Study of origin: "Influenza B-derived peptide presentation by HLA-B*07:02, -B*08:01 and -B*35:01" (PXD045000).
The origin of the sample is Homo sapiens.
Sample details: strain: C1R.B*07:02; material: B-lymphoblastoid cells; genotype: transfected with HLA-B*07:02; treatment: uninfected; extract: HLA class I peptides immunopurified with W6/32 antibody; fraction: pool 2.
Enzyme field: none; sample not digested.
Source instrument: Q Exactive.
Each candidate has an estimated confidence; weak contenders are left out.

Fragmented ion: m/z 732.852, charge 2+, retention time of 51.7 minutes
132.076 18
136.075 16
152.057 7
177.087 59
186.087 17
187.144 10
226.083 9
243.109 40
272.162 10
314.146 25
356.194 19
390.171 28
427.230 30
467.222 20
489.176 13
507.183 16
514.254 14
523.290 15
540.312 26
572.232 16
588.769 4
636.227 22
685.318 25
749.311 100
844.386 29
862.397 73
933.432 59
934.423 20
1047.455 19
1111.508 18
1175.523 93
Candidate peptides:
1. SGSQM[Oxidation]EILANQLTG: 0.99
Molecular formula: C59H101N17O24S | Theoretical neutral mass: 1463.6926 Da | Explained intensity: 79% | Cleavages seen: 7 of 13 | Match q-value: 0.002 | Source protein: Sortilin-related receptor (SORL1, Q92673) | Location: 990-1003 | Taxon: Homo sapiens | Precursor neutral mass: 1463.689 Da
Annotation:
132.076 18 n/a
136.075 16 n/a
152.057 7 n/a
177.087 59 y_2
186.087 17 internal AN
187.144 10 n/a
226.083 9 n/a
243.109 40 internal NQ
272.162 10 y_3-H2O
314.146 25 internal ANQ
356.194 19 internal NQL
390.171 28 internal M[Oxidation]EI
427.230 30 internal LANQ
467.222 20 n/a
489.176 13 b_5-H2O
507.183 16 b_5
514.254 14 y_5-H2O
523.290 15 n/a
540.312 26 n/a
572.232 16 b_6-CH4SO
588.769 4 n/a
636.227 22 b_6
685.318 25 b_7-CH4SO
749.311 100 b_7
844.386 29 b_8-H2O
862.397 73 b_8
933.432 59 b_9
934.423 20 n/a
1047.455 19 n/a
1111.508 18 n/a
1175.523 93 b_11